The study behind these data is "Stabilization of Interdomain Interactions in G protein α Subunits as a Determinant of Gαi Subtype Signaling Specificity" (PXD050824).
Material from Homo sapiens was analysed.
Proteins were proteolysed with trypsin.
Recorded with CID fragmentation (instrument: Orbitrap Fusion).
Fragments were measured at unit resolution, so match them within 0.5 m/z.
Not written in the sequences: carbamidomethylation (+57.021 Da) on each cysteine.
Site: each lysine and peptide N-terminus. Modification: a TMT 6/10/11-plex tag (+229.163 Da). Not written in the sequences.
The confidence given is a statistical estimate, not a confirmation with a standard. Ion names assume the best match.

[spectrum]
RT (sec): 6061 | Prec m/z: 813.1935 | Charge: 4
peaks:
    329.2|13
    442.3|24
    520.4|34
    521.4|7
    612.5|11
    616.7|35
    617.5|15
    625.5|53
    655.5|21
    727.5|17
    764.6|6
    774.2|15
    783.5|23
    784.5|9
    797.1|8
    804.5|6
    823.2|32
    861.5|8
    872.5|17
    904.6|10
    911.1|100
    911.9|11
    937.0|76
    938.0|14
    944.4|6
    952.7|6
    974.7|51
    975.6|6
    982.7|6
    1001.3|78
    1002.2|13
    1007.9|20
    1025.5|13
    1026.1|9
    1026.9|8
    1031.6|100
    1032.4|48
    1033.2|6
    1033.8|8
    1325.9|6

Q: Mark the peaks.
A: y3 = 520.4, y7++ = 625.5, y10+++ = 612.5, y11++ = 982.7, y11+++ = 655.5, y13+++ = 727.5, y16+++ = 823.2, y17+++ = 861.5, y18+++ = 904.6, y19+++ = 937.0, y20+++ = 974.7, b1 = 329.2, b2 = 442.3, b5 = 783.5, b14++ = 1001.3, b17+++ = 872.5, b18+++ = 911.1, b5 13C = 784.5

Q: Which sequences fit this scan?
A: VIPEDASESEEKLDQKEDGSK (99%)

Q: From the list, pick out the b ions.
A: b1, b2, b5, b14, b17 and b18.

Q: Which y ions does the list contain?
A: y3, y7, y10, y11, y13, y16, y17, y18, y19 and y20.